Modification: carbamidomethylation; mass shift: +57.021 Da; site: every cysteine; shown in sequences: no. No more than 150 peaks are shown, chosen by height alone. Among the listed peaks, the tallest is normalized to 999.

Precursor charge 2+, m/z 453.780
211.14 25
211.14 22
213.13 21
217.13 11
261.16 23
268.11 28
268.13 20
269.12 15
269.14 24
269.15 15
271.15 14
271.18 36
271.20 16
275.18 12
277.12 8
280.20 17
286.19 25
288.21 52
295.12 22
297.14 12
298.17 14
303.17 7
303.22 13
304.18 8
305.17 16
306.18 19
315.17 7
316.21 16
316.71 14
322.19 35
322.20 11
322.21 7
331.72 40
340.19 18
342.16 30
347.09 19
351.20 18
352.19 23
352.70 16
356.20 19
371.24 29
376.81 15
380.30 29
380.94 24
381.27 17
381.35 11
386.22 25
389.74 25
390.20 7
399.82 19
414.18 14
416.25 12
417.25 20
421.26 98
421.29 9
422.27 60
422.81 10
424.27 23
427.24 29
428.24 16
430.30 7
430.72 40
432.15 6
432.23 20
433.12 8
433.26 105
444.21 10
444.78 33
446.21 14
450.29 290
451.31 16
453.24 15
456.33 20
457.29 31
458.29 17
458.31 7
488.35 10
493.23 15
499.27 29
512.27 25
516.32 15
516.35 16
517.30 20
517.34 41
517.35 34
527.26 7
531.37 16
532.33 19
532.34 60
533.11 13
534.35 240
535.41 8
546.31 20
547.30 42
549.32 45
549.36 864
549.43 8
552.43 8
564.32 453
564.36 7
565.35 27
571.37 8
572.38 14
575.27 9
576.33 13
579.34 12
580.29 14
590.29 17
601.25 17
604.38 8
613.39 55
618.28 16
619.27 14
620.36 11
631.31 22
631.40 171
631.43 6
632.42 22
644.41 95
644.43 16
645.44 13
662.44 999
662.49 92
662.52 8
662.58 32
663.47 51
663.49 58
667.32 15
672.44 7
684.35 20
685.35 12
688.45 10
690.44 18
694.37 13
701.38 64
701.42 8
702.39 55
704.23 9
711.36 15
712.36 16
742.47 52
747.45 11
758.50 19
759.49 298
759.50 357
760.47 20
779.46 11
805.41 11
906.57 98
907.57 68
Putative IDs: {"FPLVFRK": "very strong, 99%"}
Modifications: none
Chemical formula: C46H71N11O8
Theoretical neutral mass: 905.5487 Da
Backbone bonds with an ion: 6 of 6
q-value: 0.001
Peak assignments: y2 303.22; y3 450.29; y4 549.36; y4^2 275.18; y5 662.44; y5^2 331.72; y6 759.49; b4 457.29; b6 760.47; y2-17 286.19; y3-17 433.26; y4-17 532.33; y6-17 742.47; a2 217.13; parent-18^2 444.78; parent 906.57; internal FR 304.18; internal PLVFR 613.39; parent+i 907.57

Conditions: Sample source (organism): Arabidopsis thaliana. Experimental condition: material: seedlings; time: 10 days; extract: anti-GFP immunoprecipitation. The peptides come from proteins digested with trypsin. Data were collected with CID fragmentation on timsTOF Pro.